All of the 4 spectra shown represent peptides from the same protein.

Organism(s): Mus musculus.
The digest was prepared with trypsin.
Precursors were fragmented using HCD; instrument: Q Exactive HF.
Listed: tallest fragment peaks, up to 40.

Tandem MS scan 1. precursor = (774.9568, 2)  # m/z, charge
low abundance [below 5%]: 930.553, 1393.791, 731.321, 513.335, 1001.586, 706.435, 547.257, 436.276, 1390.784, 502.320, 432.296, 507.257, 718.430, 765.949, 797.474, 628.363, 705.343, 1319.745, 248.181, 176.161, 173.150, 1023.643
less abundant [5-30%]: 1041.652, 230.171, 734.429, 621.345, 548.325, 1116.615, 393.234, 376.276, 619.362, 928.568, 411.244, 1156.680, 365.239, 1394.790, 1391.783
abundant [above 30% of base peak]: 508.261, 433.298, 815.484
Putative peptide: [+229.1629]-YN[+0.9840]ILPVADGK[+229.1629], probability 0.99
Peak labels: 230.171 [intact tag]; 365.239 [a1]; 376.276 [y1]; 393.234 [b1]; 433.298 [y2]; 508.261 [b2]; 548.325 [y3]; 619.362 [y4]; 621.345 [b3]; 706.435 [a4]; 718.430 [y5]; 734.429 [b4]; 765.949 [prec-H2O++]; 797.474 [y6-H2O]; 815.484 [y6]; 928.568 [y7]; 930.553 [b6]; 1001.586 [b7]; 1023.643 [y8-H2O]; 1041.652 [y8]; 1116.615 [b8]; 1156.680 [y9]

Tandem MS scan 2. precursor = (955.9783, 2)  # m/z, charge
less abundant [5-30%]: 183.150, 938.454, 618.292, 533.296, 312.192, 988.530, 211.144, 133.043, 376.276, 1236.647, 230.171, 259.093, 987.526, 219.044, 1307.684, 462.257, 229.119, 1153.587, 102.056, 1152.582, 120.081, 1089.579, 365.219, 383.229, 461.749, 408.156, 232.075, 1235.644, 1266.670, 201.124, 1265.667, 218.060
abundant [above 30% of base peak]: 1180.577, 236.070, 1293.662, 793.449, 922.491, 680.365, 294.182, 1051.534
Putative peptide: [+229.1629]-TMAFLEEELPITAC[+57.0215]G, probability 0.99
Peak labels: 102.056 [immonium E]; 120.081 [immonium F]; 133.043 [immonium C(cam)]; 183.150 [int(LP-CO)]; 211.144 [int(LP)]; 218.060 [y2-H2O]; 230.171 [intact tag]; 232.075 [int(AC[+57.0215])]; 236.070 [y2]; 259.093 [int(EE)]; 294.182 [int(PIT-H2O)]; 312.192 [int(PIT)]; 383.229 [int(PITA)]; 408.156 [y4]; 462.257 [b2]; 533.296 [b3]; 618.292 [y6]; 680.365 [b4]; 793.449 [b5]; 922.491 [b6]; 1051.534 [b7]; 1152.582 [a8]; 1153.587 [a8 isotope]; 1180.577 [b8]; 1265.667 [a9]; 1266.670 [a9 isotope]; 1293.662 [b9]

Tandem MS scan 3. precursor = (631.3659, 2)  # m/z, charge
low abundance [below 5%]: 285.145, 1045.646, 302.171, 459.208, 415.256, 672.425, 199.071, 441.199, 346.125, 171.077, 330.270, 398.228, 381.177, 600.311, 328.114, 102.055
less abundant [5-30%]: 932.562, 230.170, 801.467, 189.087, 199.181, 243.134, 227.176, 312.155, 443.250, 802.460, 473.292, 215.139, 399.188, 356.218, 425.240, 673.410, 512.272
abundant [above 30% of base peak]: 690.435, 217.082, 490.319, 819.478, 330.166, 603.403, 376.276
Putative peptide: SELLESLNK[+229.1629], probability 0.99
Peak labels: 102.055 [immonium E]; 189.087 [a2]; 199.071 [b2-H2O]; 199.181 [int(LL-CO)]; 215.139 [int(EL-CO)]; 217.082 [b2]; 227.176 [int(LL)]; 230.170 [intact tag]; 243.134 [int(EL)]; 302.171 [a3]; 312.155 [b3-H2O]; 330.166 [b3]; 356.218 [int(ELL)]; 376.276 [y1]; 415.256 [a4]; 425.240 [b4-H2O]; 443.250 [b4]; 473.292 [y2-NH3]; 490.319 [y2]; 603.403 [y3]; 672.425 [y4-H2O]; 673.410 [y4-NH3]; 690.435 [y4]; 801.467 [y5-H2O]; 819.478 [y5]; 932.562 [y6]; 1045.646 [y7]

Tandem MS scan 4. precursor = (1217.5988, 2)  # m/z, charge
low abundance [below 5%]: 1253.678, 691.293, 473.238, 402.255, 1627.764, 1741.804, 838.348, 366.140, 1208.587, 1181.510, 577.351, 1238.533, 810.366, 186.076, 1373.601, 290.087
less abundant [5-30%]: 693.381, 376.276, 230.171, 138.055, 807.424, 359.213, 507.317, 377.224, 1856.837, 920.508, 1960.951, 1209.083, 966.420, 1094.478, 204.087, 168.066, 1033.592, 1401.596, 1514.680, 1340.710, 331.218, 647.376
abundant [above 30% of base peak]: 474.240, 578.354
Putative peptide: [+229.1629]-EN[+0.9840]GC[+57.0215]FQQSGYLLNN[+0.9840]AMK[+229.1629], probability 0.99
Peak labels: 230.171 [intact tag]; 331.218 [a1]; 359.213 [b1]; 376.276 [y1]; 474.240 [b2]; 507.317 [y2]; 578.354 [y3]; 691.293 [b4]; 693.381 [y4]; 807.424 [y5]; 920.508 [y6]; 966.420 [b6]; 1033.592 [y7]; 1094.478 [b7]; 1181.510 [b8]; 1208.587 [prec-H2O++]; 1209.083 [prec-NH3++]; 1238.533 [b9]; 1253.678 [y9]; 1340.710 [y10]; 1373.601 [a10]; 1401.596 [b10]; 1514.680 [b11]; 1627.764 [b12]; 1741.804 [b13]; 1856.837 [b14]; 1960.951 [y15]

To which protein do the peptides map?
Pregnancy zone protein (Pzp, Q61838).

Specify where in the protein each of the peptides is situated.
TMAFLEEELPITACG (236-250), ENGCFQQSGYLLNNAMK (1089-1105), SELLESLNK (1176-1184), YNILPVADGK (1348-1357).

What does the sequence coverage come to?
Covered: 51 of 1495 residues = 3%.